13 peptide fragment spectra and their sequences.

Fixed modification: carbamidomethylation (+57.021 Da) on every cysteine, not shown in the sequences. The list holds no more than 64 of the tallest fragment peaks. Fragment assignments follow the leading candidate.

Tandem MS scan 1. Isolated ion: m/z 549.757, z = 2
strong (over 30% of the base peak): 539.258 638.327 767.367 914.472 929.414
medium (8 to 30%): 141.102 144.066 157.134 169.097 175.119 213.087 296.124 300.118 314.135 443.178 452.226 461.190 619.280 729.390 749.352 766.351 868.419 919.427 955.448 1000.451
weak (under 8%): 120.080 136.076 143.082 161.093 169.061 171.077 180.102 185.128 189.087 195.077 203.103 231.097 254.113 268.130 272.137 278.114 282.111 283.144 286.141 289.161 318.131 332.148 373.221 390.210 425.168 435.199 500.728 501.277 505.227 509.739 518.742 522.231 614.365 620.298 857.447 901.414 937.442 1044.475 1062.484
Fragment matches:
| m/z | ion |
|---|---|
| 175.119 | y1+ +R |
| 289.161 | y2+ +N |
| 452.226 | y3+ +Y |
| 539.258 | y4+ +S |
| 638.327 | y5+ +V |
| 767.367 | y6+ +E |
| 868.419 | y7+ +T |
| 955.448 | y8+ +S |
| 144.066 | b1+ +[Acetyl]-T |
| 231.097 | b2+ +S |
| 332.148 | b3+ +T |
| 461.190 | b4+ +E |
| 272.137 | y2-NH3+ |
| 435.199 | y3-NH3+ |
| 522.231 | y4-NH3+ |
| 749.352 | y6-H2O+ |
| 937.442 | y8-H2O+ |
| 213.087 | b2-H2O+ |
| 314.135 | b3-H2O+ |
| 443.178 | b4-H2O+ |
| 203.103 | a2+ |
| 161.093 | int. ST-CO |
| 171.077 | int. ST-H2O |
| 189.087 | int. ST |
| 278.114 | int. YN |
| 300.118 | int. STE-H2O |
| 318.131 | int. STE |
| 136.076 | imm(Y) |
Top hit: [Acetyl]-TSTEVSYNR 99%

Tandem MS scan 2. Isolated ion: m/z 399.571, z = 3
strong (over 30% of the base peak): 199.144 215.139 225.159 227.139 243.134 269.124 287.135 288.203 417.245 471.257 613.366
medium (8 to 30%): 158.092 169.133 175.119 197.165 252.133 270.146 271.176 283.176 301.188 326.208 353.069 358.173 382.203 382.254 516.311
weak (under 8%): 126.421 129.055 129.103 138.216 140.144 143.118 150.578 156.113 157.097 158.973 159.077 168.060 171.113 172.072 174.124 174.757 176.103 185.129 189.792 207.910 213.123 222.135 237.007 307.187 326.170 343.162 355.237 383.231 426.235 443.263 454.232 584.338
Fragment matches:
| m/z | ion |
|---|---|
| 175.119 | y1+ +R |
| 288.203 | y2+ +I |
| 417.245 | y3+ +E |
| 516.311 | y4+ +V |
| 613.366 | y5+ +P |
| 307.187 | y5++ |
| 358.173 | b3+ +KND |
| 471.257 | b4+ +I |
| 584.338 | b5+ +L |
| 158.092 | y1-NH3+ |
| 271.176 | y2-NH3+ |
| 454.232 | b4-NH3+ |
| 443.263 | a4+ |
| 326.170 | int. PVE |
| 343.162 | int. NDI |
Top hit: KNDILPVEIR 99%

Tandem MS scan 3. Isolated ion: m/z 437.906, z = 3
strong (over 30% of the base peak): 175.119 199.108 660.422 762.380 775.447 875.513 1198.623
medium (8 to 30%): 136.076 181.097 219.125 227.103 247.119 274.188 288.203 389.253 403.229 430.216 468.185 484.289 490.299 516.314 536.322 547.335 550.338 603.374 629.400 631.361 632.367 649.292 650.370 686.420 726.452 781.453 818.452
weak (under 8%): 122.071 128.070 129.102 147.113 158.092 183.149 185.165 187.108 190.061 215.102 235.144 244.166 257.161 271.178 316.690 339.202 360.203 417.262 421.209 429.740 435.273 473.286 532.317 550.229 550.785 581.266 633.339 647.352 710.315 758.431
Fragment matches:
| m/z | ion |
|---|---|
| 175.119 | y1+ +R |
| 274.188 | y2+ +V |
| 550.338 | y4+ +IY |
| 1198.623 | y9+ |
| 484.289 | b4+ |
| 647.352 | b5+ +Y |
| 762.380 | b6+ +D |
| 158.092 | y1-NH3+ |
| 257.161 | y2-NH3+ |
| 185.165 | a2+ |
| 550.229 | int. RDYD |
| 136.076 | imm(Y) |
Top hit: IVRDYDIYVR 99%

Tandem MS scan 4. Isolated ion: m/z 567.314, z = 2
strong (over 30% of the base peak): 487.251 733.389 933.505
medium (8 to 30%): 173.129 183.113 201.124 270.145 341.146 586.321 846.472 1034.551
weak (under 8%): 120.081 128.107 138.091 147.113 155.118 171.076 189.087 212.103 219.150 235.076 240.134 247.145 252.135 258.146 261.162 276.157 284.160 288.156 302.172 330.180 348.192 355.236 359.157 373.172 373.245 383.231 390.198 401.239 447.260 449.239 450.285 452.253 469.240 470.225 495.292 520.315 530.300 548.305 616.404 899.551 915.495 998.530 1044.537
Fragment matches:
| m/z | ion |
|---|---|
| 147.113 | y1+ +K |
| 276.157 | y2+ +E |
| 390.198 | y3+ +N |
| 487.251 | y4+ +P |
| 586.321 | y5+ +V |
| 733.389 | y6+ +F |
| 846.472 | y7+ +L |
| 933.505 | y8+ +S |
| 1034.551 | y9+ +T |
| 201.124 | b2+ +VT |
| 288.156 | b3+ +S |
| 401.239 | b4+ +L |
| 548.305 | b5+ +F |
| 258.146 | y2-H2O+ |
| 373.172 | y3-NH3+ |
| 469.240 | y4-H2O+ |
| 470.225 | y4-NH3+ |
| 915.495 | y8-H2O+ |
| 183.113 | b2-H2O+ |
| 270.145 | b3-H2O+ |
| 383.231 | b4-H2O+ |
| 530.300 | b5-H2O+ |
| 173.129 | a2+ |
| 373.245 | a4+ |
| 520.315 | a5+ |
| 171.076 | int. TS-H2O |
| 189.087 | int. TS |
| 212.103 | int. PN |
| 219.150 | int. FV-CO |
| 247.145 | int. FV |
| 261.162 | int. LF |
| 284.160 | int. TSL-H2O |
| 302.172 | int. TSL |
| 330.180 | int. SLF-H2O |
| 341.146 | int. PNE |
| 348.192 | int. SLF |
| 447.260 | int. SLFV |
| 449.239 | int. TSLF |
| 120.081 | imm(F) |
Top hit: VTSLFVPNEK 99%

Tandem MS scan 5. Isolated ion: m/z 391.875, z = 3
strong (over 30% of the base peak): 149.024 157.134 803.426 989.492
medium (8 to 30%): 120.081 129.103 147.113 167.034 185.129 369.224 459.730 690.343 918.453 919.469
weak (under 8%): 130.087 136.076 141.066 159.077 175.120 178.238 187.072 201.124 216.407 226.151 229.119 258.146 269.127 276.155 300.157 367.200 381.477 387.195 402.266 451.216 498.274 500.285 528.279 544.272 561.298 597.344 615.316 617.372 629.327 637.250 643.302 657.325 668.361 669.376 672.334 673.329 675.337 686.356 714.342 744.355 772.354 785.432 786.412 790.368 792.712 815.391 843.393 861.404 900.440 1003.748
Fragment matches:
| m/z | ion |
|---|---|
| 147.113 | y1+ +K |
| 276.155 | y2+ +E |
| 561.298 | y4+ +RE |
| 690.343 | y5+ +E |
| 803.426 | y6+ +L |
| 918.453 | y7+ +D |
| 459.730 | y7++ |
| 989.492 | y8+ +A |
| 185.129 | b2+ +AL |
| 129.103 | y1-H2O+ |
| 130.087 | y1-NH3+ |
| 258.146 | y2-H2O+ |
| 544.272 | y4-NH3+ |
| 672.334 | y5-H2O+ |
| 900.440 | y7-H2O+ |
| 451.216 | y7-NH3++ |
| 157.134 | a2+ |
| 159.077 | int. AD-CO |
| 187.072 | int. AD |
| 201.124 | int. DL-CO |
| 229.119 | int. DL |
| 300.157 | int. LAD |
| 528.279 | int. LERE |
Top hit: ALADLEREEK 99%

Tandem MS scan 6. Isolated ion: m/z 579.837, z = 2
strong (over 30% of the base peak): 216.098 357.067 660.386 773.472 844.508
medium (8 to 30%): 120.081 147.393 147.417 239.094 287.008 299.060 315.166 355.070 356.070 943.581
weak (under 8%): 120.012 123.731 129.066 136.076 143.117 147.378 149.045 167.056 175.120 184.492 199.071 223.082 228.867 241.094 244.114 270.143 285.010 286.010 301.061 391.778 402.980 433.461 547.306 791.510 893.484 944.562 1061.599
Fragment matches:
| m/z | ion |
|---|---|
| 175.120 | y1+ +R |
| 547.306 | y4+ +CVL |
| 660.386 | y5+ +L |
| 773.472 | y6+ +L |
| 844.508 | y7+ +A |
| 943.581 | y8+ +V |
| 216.098 | b2+ +TN |
| 315.166 | b3+ +V |
| 199.071 | b2-NH3+ |
Top hit: TNVALLCVLR 99%

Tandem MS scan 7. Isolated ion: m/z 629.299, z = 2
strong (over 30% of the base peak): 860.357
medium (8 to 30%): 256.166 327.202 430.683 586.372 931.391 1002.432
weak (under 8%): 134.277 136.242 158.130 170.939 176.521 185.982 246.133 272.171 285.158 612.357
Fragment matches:
| m/z | ion |
|---|---|
| 272.171 | y2+ +PR |
| 860.357 | y7+ |
| 430.683 | y7++ |
| 931.391 | y8+ +A |
| 1002.432 | y9+ +A |
| 256.166 | b3+ +AAL |
| 327.202 | b4+ +A |
Top hit: AALAAPCSDEPR 90%

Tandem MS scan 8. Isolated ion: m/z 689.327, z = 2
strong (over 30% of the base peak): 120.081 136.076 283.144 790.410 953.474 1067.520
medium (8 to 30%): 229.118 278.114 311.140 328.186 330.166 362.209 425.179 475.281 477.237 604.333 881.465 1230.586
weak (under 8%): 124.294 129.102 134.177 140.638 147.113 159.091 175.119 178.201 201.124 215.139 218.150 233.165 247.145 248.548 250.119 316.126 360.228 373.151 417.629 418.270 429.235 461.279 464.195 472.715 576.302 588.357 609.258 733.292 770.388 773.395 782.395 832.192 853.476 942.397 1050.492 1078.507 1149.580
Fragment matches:
| m/z | ion |
|---|---|
| 147.113 | y1+ +K |
| 218.150 | y2+ +A |
| 418.270 | y4+ +TV |
| 475.281 | y5+ +G |
| 604.333 | y6+ +E |
| 790.410 | y7+ +W |
| 953.474 | y8+ +Y |
| 477.237 | y8++ |
| 1067.520 | y9+ +N |
| 1230.586 | y10+ +Y |
| 311.140 | b2+ +FY |
| 425.179 | b3+ +N |
| 129.102 | y1-H2O+ |
| 201.124 | y2-NH3+ |
| 773.395 | y7-NH3+ |
| 1050.492 | y9-NH3+ |
| 942.397 | b7-H2O+ |
| 283.144 | a2+ |
| 250.119 | int. YN-CO |
| 278.114 | int. YN |
| 373.151 | int. WEG |
| 464.195 | int. NYW |
| 120.081 | imm(F) |
| 136.076 | imm(Y) |
| 159.091 | imm(W) |
Top hit: FYNYWEGTVAK 99%

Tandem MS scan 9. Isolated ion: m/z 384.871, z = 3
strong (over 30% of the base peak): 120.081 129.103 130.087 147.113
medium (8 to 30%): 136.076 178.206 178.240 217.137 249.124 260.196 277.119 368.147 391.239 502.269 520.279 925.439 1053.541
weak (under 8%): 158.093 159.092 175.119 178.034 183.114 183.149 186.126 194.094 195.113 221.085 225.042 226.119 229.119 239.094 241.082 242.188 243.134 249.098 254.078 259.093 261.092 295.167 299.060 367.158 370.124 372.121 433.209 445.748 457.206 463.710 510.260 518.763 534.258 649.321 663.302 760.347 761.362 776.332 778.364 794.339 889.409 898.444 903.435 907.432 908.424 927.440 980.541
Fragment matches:
| m/z | ion |
|---|---|
| 147.113 | y1+ +K |
| 260.196 | y2+ +I |
| 391.239 | y3+ +M |
| 520.279 | y4+ +E |
| 649.321 | y5+ +E |
| 778.364 | y6+ +E |
| 925.439 | y7+ +F |
| 1053.541 | y8+ +K |
| 129.103 | y1-H2O+ |
| 130.087 | y1-NH3+ |
| 242.188 | y2-H2O+ |
| 502.269 | y4-H2O+ |
| 760.347 | y6-H2O+ |
| 907.432 | y7-H2O+ |
| 908.424 | y7-NH3+ |
| 518.763 | y8-NH3++ |
| 241.082 | int. EE-H2O |
| 249.124 | int. FE-CO |
| 259.093 | int. EE |
| 261.092 | int. EM |
| 277.119 | int. FE |
| 534.258 | int. KFEE |
| 120.081 | imm(F) |
Top hit: VKFEEEMIK 99%

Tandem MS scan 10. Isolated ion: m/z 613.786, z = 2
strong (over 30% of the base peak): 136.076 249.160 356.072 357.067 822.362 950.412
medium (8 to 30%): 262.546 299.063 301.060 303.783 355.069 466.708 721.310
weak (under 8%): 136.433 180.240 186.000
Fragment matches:
| m/z | ion |
|---|---|
| 721.310 | y6+ |
| 822.362 | y7+ +T |
| 950.412 | y8+ +Q |
| 466.708 | y8-H2O++ |
| 249.160 | a2+ |
| 136.076 | imm(Y) |
Top hit: YLQTNSEESR 90%

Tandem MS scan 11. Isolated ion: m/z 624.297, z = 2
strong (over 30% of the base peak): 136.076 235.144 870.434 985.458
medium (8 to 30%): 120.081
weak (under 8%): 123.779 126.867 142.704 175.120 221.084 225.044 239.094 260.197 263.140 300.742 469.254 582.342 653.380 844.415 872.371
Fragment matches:
| m/z | ion |
|---|---|
| 175.120 | y1+ +R |
| 469.254 | y3+ +FF |
| 582.342 | y4+ +I |
| 653.380 | y5+ +A |
| 870.434 | y7+ +GC |
| 985.458 | y8+ +D |
| 263.140 | b2+ +YV |
| 235.144 | a2+ |
| 120.081 | imm(F) |
| 136.076 | imm(Y) |
Top hit: YVDGCAIFFR 99%

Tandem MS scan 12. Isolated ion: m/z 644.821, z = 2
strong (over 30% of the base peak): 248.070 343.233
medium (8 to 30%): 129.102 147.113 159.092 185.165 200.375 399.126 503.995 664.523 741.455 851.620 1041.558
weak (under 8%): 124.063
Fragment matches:
| m/z | ion |
|---|---|
| 147.113 | y1+ +K |
| 343.233 | y3+ +PV |
| 741.455 | y7+ |
| 1041.558 | y9+ +NW |
| 248.070 | b2+ +SC |
| 129.102 | y1-H2O+ |
| 159.092 | imm(W) |
Top hit: SCNWGDLLPVK 90%

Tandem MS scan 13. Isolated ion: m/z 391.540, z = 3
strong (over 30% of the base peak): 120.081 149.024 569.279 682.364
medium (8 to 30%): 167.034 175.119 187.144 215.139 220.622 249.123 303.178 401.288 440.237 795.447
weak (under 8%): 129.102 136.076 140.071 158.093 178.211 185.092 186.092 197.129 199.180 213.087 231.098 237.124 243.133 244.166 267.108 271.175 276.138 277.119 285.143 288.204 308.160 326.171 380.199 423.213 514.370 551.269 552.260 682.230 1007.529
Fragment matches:
| m/z | ion |
|---|---|
| 175.119 | y1+ +R |
| 303.178 | y3+ +GA |
| 440.237 | y4+ +H |
| 220.622 | y4++ |
| 569.279 | y5+ +E |
| 285.143 | y5++ |
| 682.364 | y6+ +I |
| 795.447 | y7+ +L |
| 277.119 | b2+ +FE |
| 158.093 | y1-NH3+ |
| 423.213 | y4-NH3+ |
| 551.269 | y5-H2O+ |
| 552.260 | y5-NH3+ |
| 276.138 | y5-H2O++ |
| 1007.529 | y9-H2O+ |
| 249.123 | a2+ |
| 187.144 | int. TL-CO |
| 197.129 | int. TL-H2O |
| 213.087 | int. ET-H2O |
| 215.139 | int. TL |
| 231.098 | int. ET |
| 243.133 | int. IE |
| 267.108 | int. EH |
| 120.081 | imm(F) |
Top hit: FETLIEHGAR 99%

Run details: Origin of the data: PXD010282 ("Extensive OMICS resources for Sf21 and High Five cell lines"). Species in the dataset: Spodoptera frugiperda and Trichoplusia ni. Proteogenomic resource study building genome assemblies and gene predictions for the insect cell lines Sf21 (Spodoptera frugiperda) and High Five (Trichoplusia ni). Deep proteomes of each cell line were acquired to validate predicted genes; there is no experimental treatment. Cleavage enzyme: trypsin. Charge deconvolution was applied to those fragments whose charge was readable.